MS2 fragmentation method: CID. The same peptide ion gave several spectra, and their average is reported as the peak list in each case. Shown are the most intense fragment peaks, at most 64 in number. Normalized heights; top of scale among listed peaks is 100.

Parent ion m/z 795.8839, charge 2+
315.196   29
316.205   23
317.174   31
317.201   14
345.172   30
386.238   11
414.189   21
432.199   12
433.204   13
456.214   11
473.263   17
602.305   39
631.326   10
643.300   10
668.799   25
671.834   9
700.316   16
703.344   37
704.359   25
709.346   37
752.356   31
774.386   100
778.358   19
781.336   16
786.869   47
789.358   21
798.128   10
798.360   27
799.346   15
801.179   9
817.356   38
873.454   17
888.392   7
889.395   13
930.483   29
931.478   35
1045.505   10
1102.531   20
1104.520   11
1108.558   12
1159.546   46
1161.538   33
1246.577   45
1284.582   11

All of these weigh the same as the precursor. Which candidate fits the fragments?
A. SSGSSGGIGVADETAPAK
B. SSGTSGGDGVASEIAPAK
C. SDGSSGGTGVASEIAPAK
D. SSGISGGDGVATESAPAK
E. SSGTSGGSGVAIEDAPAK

D.

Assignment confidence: confident
Peak annotations:
* 315.196 = y(3) +PAK
* 386.238 = y(4) +A
* 473.263 = y(5) +S
* 602.305 = y(6) +E
* 703.344 = y(7) +T
* 774.386 = y(8) +A
* 873.454 = y(9) +V
* 930.483 = y(10) +G
* 1045.505 = y(11) +D
* 1102.531 = y(12) +G
* 1159.546 = y(13) +G
* 1246.577 = y(14) +S
* 752.356 = y(17)++ +SGI
* 345.172 = b(4)
* 432.199 = b(5) +S
* 817.356 = b(10)
* 888.392 = b(11) +A
* 671.834 = y(15)-NH3++
* 700.316 = y(16)-NH3++
* 414.189 = b(5)-H2O
* 799.346 = b(10)-H2O
* 317.174 = a(4)
* 789.358 = a(10)
* 786.869 = prec-H2O++
* 704.359 = y(7) M+1